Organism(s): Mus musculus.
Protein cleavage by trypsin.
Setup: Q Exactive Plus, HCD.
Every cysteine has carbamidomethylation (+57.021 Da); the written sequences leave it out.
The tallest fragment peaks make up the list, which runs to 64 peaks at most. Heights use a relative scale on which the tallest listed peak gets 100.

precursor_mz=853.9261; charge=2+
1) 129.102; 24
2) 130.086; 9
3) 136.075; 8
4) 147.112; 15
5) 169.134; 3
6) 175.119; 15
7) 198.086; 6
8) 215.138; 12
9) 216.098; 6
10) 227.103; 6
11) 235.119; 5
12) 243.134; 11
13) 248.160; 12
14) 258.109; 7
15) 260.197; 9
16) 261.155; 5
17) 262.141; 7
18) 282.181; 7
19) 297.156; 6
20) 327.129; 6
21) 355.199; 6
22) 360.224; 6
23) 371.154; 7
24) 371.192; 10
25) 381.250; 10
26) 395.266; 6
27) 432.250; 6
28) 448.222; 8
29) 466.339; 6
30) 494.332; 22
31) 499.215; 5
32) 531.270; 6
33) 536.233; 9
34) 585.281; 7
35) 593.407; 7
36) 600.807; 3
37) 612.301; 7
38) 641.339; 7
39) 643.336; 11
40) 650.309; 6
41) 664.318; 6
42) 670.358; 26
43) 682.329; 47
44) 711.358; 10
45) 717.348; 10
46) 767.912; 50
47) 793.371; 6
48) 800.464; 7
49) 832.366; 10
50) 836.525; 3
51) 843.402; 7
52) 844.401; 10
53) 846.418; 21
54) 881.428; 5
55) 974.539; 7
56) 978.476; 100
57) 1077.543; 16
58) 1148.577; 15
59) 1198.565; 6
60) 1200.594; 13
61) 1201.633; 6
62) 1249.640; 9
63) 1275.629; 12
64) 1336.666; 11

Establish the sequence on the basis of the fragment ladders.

Precursor m/z 853.9261 at 2+ works out to 1705.838 Da neutral mass.

y ions read from the C-terminal end; the starting point is water plus a proton (19.018):
y1 147.112: +128.094 = K
y2 262.141: +115.029 = D
y3 448.222: +186.081 = W
y4 585.281: +137.059 = H
y5 682.329: +97.048 = P
y7 881.428: +199.099 = possibly A + Q
y8 978.476: +97.048 = P
y9 1077.543: +99.067 = V
y10 1148.577: +71.034 = A
y11 1249.640: +101.063 = T
y12 1336.666: +87.026 = S
Last y ion to MH+: 370.18 = an open gap

b series, read from the N-terminus, starting from a proton (1.007):
b2 243.134: +242.127 = possibly E + L/I, or K + N
b3 371.192: +128.058 = Q

Together the steps give {242.127}QSTAVP{199.099}PHWDK, with each open stretch written as its mass.

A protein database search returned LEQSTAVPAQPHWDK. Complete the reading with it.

242.127: LE, 242.127 by calculation
199.099: AQ, 199.096 by calculation
Whole peptide: calculated 1705.842 Da, measured 1705.838.

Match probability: 0.99
Annotated peaks: y(1) 147.112; y(2) 262.141; y(3) 448.222; y(4) 585.281; y(5) 682.329; y(7) 881.428; y(8) 978.476; y(9) 1077.543; y(10) 1148.577; y(11) 1249.640; y(12) 1336.666; b(2) 243.134; b(3) 371.192; y(1)-18 129.102; y(1)-17 130.086; y(5)-18 664.318; y(6)-17 793.371; b(6)-18 612.301; b(7)-18 711.358; a(2) 215.138; internal QS-18 198.086; internal QS 216.098; internal PH 235.119; internal EQ 258.109; internal PAQ 297.156; internal PAQPH 531.270; internal PAQPHW 717.348